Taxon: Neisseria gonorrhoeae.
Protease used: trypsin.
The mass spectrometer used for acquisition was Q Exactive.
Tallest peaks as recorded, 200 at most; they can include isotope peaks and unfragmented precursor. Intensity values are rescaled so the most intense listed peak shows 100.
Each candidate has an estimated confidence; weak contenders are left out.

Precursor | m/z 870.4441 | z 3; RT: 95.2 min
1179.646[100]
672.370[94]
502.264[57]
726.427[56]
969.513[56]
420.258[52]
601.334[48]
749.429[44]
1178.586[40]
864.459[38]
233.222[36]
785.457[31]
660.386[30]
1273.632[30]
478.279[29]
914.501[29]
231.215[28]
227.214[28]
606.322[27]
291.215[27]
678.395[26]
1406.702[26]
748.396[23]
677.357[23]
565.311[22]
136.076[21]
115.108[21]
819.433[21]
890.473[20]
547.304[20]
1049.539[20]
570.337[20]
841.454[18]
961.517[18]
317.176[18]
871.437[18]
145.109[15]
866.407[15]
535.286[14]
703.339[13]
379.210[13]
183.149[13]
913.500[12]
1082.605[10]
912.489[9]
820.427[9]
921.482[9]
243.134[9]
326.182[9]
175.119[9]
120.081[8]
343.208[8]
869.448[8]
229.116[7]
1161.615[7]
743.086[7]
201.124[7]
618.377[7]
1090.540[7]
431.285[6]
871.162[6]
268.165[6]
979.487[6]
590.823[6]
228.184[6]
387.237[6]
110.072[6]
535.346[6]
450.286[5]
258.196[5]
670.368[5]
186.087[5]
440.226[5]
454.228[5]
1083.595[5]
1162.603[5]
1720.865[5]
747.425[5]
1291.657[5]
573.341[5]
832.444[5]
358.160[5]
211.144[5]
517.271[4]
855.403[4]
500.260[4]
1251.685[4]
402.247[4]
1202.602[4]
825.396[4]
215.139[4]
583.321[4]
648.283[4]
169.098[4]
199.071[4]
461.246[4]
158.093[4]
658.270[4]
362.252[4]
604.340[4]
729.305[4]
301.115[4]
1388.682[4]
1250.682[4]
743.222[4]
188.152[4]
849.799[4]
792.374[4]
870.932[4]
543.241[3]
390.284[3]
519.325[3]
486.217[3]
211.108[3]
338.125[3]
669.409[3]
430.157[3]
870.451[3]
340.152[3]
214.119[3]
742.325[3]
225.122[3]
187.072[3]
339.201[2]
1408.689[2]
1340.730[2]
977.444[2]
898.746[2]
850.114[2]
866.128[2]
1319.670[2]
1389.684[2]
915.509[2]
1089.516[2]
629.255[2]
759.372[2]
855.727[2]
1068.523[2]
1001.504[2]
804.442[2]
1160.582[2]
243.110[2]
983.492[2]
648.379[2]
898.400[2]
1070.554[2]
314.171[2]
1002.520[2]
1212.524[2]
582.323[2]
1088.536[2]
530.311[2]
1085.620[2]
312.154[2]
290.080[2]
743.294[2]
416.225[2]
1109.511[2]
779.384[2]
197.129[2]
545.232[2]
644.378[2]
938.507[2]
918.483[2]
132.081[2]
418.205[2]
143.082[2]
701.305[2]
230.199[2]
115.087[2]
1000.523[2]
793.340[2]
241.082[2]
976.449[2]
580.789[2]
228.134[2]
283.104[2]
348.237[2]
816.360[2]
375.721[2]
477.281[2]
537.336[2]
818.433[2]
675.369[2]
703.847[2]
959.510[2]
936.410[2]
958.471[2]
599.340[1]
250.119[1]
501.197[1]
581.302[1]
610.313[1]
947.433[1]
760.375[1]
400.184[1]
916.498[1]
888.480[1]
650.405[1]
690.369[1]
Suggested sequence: (+144.10)-AYVSLADGQELDLEAAAAAADK(+144.10)E - confident
PTMs: an iTRAQ 4-plex tag on the N-terminus and an iTRAQ 4-plex tag on K22 | Formula: C107[13C]6H181N27[15N]2O41 | Theoretical neutral mass: 2608.3112 Da | Precursor error: -0.3 ppm | Share of listed intensity explained: 34% | Bonds covered: 20 of 22 | Protein match: Large ribosomal subunit protein uL23 (rplW, B4RQY0) | Measured neutral mass: 2608.310 Da | Order not fixed by the main ion series: A1-Y2, K22-E23
Interpreted peaks: 420.26 [y2], 535.29 [y3], 606.32 [y4], 677.36 [y5], 748.40 [y6], 819.43 [y7], 890.47 [y8], 961.52 [y9], 1090.54 [y10], 379.21 [b2], 478.28 [b3], 565.31 [b4], 678.40 [b5], 749.43 [b6], 864.46 [b7], 921.48 [b8], 1049.54 [b9], 1178.59 [b10], 1291.66 [b11], 1406.70 [b12], 402.25 [y2-H2O], 517.27 [y3-H2O], 547.30 [b4-H2O], 660.39 [b5-H2O], 1160.58 [b10-H2O], 1388.68 [b12-H2O], 188.15 [a1], 450.29 [a3], 870.45 [prec 3+], 214.12 [internal-AAA], 301.12 [internal-DGQ], 314.17 [internal-LEA], 340.15 [internal-ELD-H2O], 358.16 [internal-ELD], 430.16 [internal-DGQE], 486.22 [internal-QELD], 136.08 [Y immonium], 145.11 [whole tag], 115.11 [reporter], 1389.68 [b12-H2O 13C]